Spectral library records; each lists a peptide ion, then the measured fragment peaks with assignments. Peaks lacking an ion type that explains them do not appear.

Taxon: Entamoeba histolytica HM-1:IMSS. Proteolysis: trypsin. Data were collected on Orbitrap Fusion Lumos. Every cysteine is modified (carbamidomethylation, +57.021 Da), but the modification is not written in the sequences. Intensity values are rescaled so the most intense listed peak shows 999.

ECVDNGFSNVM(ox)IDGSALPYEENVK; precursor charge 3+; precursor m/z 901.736
202.082 38 internal-SN
229.118 42 internal-ID
233.131 125 internal-M(ox)I-CO
246.178 25 y2
261.127 100 internal-M(ox)I
272.073 180 b2-H2O
286.138 28 internal-IDG
290.081 126 b2
360.221 83 y3
371.138 81 b3-H2O
376.154 66 internal-M(ox)ID
389.146 65 b3
390.167 68 internal-PYE
439.717 177 y7++
475.222 29 internal-VM(ox)ID
489.264 85 y4
519.211 74 internal-PYEE
633.251 85 internal-PYEEN
657.229 71 b6-H2O
658.218 45 b6-NH3
732.321 118 internal-PYEENV
781.374 78 y6
804.297 30 b7-H2O
805.288 44 b7-NH3
822.308 45 b7
860.414 33 y7-H2O
861.401 53 y7-NH3
878.425 999 y7
991.509 198 y8
1005.379 28 b9-H2O
1006.359 39 b9-NH3
1023.390 68 b9
1062.547 123 y9
1104.440 65 b10-H2O
1105.432 70 b10-NH3
1122.450 87 b10
1149.581 55 y10
1206.601 153 y11
1252.463 34 b11-NH3
1269.485 51 b11
1303.616 30 y12-H2O
1321.626 179 y12
1434.711 95 y13
1581.746 28 y14
How sure: very high

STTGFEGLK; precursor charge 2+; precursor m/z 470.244
102.055 44 imm E
120.081 242 imm F
129.102 400 y1-H2O
130.086 236 y1-NH3
147.113 391 y1
161.092 572 a2
171.076 201 b2-H2O
189.087 321 b2
260.197 127 y2
272.124 73 b3-H2O
317.218 284 y3
334.140 84 internal-GFE
367.198 55 y7-H2O++
376.203 44 y7++
428.250 40 y4-H2O
446.262 135 y4
461.237 60 p-H2O++
593.328 164 y5
650.350 647 y6
733.387 55 y7-H2O
751.396 999 y7
How sure: very high

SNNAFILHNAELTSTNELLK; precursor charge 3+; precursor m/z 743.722
174.088 112 a2
185.056 319 b2-NH3
187.144 152 y3++
202.082 999 b2
260.197 326 y2
299.099 261 b3-NH3
316.126 361 b3
333.156 119 internal-NAF
357.177 113 internal-NEL
359.169 147 a4
370.136 169 b4-NH3
373.283 140 y3
387.162 280 b4
432.172 113 internal-STNE
616.367 177 y5
717.418 243 y6
735.381 383 y13++
791.924 120 y14++
804.447 616 y7
905.494 918 y8
922.002 180 y16++
957.513 109 y17++
1011.495 106 b9
1014.541 133 y18++
1015.045 181 y18++ isotope
1018.578 411 y9
1147.617 206 y10
1194.559 134 b11-NH3
1211.578 278 b11
1218.660 212 y11
1332.700 386 y12
1469.759 155 y13
How sure: very high